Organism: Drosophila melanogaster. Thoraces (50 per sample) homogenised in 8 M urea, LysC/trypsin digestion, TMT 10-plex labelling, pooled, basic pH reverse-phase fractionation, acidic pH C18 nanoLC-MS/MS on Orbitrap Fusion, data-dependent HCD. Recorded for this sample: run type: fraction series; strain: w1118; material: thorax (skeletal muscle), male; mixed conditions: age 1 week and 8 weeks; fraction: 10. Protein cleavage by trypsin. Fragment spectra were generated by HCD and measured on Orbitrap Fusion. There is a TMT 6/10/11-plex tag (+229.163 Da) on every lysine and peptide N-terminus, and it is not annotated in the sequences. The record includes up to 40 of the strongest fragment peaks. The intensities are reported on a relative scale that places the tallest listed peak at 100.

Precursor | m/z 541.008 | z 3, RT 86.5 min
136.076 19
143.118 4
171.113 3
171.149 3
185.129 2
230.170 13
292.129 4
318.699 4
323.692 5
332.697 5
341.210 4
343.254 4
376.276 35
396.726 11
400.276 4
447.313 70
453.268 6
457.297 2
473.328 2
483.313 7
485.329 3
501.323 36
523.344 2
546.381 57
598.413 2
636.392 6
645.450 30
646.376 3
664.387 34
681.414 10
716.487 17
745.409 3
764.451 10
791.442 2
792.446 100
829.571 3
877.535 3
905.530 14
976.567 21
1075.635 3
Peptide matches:
* IGTYQIAVVAK (confidence 99%)
PTMs: only the fixed ones | Formula: C70[13C]8H131N15[15N]2O19 | Matched intensity: 89% | Bond coverage: 10 of 10 | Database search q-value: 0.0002 | Residues whose order the peaks leave open: none
Interpreted peaks:
m/z 136.076: Y immonium
m/z 143.118: int(AV-CO)
m/z 171.113: int(AV)
m/z 185.129: int(IA)
m/z 230.170: cleaved tag
m/z 292.129: int(YQ)
m/z 343.254: b1
m/z 376.276: y1
m/z 400.276: b2
m/z 447.313: y2
m/z 473.328: a3
m/z 483.313: b3-H2O
m/z 501.323: b3
m/z 546.381: y3
m/z 636.392: a4
m/z 645.450: y4
m/z 646.376: b4-H2O
m/z 664.387: b4
m/z 716.487: y5
m/z 764.451: a5
m/z 792.446: b5
m/z 829.571: y6
m/z 877.535: a6
m/z 905.530: b6
m/z 976.567: b7
m/z 1075.635: b8